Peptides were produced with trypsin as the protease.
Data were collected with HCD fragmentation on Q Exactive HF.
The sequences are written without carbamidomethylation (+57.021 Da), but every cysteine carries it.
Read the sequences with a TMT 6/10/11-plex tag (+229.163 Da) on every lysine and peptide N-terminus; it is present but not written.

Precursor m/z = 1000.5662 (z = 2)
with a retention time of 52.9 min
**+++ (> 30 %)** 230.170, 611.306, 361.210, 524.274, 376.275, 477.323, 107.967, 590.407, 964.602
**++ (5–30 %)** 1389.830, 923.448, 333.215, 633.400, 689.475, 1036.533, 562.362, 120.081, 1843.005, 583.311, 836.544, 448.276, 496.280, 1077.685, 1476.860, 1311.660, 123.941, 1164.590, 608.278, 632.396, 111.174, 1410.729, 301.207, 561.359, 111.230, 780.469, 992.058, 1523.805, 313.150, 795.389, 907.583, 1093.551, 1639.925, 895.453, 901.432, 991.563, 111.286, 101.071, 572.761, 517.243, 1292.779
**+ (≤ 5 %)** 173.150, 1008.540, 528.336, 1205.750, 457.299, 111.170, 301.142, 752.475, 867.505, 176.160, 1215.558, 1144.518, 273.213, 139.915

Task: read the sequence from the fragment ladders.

At charge 2+, a precursor m/z of 1000.5662 gives a neutral mass of 1999.118 Da.

Beginning at water plus a proton (19.018), read the y ions from the C-terminus:
y1 376.275: +357.257 = K(+229.16)
y2 477.323: +101.048 = T
y3 590.407: +113.084 = L/I
y4 689.475: +99.068 = V
y5 836.544: +147.069 = F
y6 907.583: +71.039 = A
y7 964.602: +57.019 = G
y8 1077.685: +113.083 = L/I
y9 1205.750: +128.065 = Q
y10 1292.779: +87.029 = S
y11 1389.830: +97.051 = P
y12 1476.860: +87.030 = S
y13 1639.925: +163.065 = Y
Subtracting the last y ion from MH+: 360.20 = M with the terminal +229.16

Beginning at a proton (1.007), read the b ions from the N-terminus:
b1 361.210: +360.203 = M with the terminal +229.16
b2 524.274: +163.064 = Y
b3 611.306: +87.032 = S
b5 795.389: +184.083 = a gap that fits P + S (order open)
b6 923.448: +128.059 = Q
b7 1036.533: +113.085 = L/I
b8 1093.551: +57.018 = G
b9 1164.590: +71.039 = A
b10 1311.660: +147.070 = F
b11 1410.729: +99.069 = V
b12 1523.805: +113.076 = L/I
From the final b ion to the whole peptide (MH+ minus water): 458.31 = a gap that fits K(+229.16) + T (order open)

Match: MYSPSQIGAFVLTK, calculated mass 1999.122 Da. The steps do not tell L from I, so the letters chosen there are not shown by the ladders.

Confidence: firm
Fragment matches: 230.170 (whole tag), 611.306 (b3), 361.210 (b1), 524.274 (b2), 376.275 (y1), 477.323 (y2), 590.407 (y3), 964.602 (y7), 1389.830 (y11), 923.448 (b6), 333.215 (a1), 689.475 (y4), 1036.533 (b7), 120.081 (imm(F)), 583.311 (a3), 836.544 (y5), 496.280 (a2), 1077.685 (y8), 1476.860 (y12), 1311.660 (b10), 1164.590 (b9), 1410.729 (b11), 992.058 (parent-NH3^2), 1523.805 (b12), 313.150 (int. PSQ), 795.389 (b5), 907.583 (y6), 1093.551 (b8), 1639.925 (y13), 895.453 (a6), 991.563 (parent-H2O^2), 101.071 (imm(Q)), 1292.779 (y10), 1008.540 (a7), 1205.750 (y9)